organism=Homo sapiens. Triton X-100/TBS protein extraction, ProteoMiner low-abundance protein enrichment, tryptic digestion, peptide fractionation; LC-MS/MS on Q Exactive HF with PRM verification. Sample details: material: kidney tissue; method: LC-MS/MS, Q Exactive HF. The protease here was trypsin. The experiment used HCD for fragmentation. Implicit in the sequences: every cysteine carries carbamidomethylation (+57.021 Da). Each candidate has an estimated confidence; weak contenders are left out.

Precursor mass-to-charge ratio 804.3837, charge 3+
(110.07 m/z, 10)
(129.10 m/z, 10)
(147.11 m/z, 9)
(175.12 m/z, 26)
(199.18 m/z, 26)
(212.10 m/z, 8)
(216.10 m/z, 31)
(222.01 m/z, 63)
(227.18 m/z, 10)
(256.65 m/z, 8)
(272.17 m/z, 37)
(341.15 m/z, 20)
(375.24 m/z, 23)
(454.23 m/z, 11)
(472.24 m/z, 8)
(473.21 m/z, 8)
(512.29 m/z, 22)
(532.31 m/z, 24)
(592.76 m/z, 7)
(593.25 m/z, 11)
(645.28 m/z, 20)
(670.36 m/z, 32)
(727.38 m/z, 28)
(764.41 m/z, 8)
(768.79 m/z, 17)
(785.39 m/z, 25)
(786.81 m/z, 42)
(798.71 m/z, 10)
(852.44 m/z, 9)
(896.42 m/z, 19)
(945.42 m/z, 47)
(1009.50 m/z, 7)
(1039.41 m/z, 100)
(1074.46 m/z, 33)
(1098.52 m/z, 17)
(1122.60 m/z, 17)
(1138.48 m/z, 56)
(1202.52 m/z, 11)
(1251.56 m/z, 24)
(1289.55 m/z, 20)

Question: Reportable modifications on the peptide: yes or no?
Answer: No, there is none to report.

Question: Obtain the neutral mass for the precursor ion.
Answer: It comes to 2410.129 Da, via (m/z − 1.00728) × 3.

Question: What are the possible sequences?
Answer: TNSTQNHLLLSQECDSAHSLR (99%)

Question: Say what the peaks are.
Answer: 945.42 (y8); 1074.46 (y9); 670.36 (y6); 216.10 (b2); 175.12 (y1); 199.18 (LL-28 internal); 785.39 (y7); 375.24 (y3); 512.29 (y4); 1289.55 (y11); 645.28 (y11^2+); 896.42 (b8); 1122.60 (b10); 1098.52 (y19^2+); 593.25 (y10-17^2+); 1202.52 (y10); 110.07 (imm H); 227.18 (LL internal); 798.71 (p-17^3+); 473.21 (y8^2+); 256.65 (y4^2+); 1009.50 (b9); 592.76 (y10-18^2+)